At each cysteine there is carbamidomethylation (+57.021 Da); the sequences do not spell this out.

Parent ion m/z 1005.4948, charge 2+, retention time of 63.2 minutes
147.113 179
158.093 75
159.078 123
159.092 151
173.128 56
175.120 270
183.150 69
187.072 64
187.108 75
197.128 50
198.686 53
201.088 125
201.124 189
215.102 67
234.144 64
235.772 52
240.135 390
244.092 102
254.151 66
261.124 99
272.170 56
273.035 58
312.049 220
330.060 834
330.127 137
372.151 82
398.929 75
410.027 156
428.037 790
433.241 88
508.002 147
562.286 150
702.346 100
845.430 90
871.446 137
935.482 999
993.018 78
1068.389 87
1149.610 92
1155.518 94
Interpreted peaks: 147.113: y1+ +K; 234.144: y2+ +S; 433.241: y4+ +AQ; 562.286: y5+ +E; 935.482: y8+ +PYL; 1149.610: y10+ +TL; 215.102: b2+ +DV; 330.127: b3+ +D; 1155.518: b11-NH3+; 187.108: a2+; 372.151: int(DANA); 702.346: int(PYLEAQ)
Proposed sequence: DVDANAFQTLPYLEAQSK (90%)
Calculated monoisotopic mass: 2008.9742 Da | Precursor error: +0.4 ppm | Explained intensity: 31% | Bonds covered: 8 of 17 | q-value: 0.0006 | Measured neutral mass: 2008.975 Da | Residues the ladder does not order: D1-V2, A4-Q8, T9-L10, P11-L13, A15-Q16

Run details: Runs appear to be phosphoproteomic analyses (HAMMOC phosphopeptide enrichment) of Klebsiella pneumoniae and a magA-related sample. Phosphopeptide enrichment by HAMMOC; proteomics LC-MS/MS processed with MaxQuant. Protein cleavage by trypsin.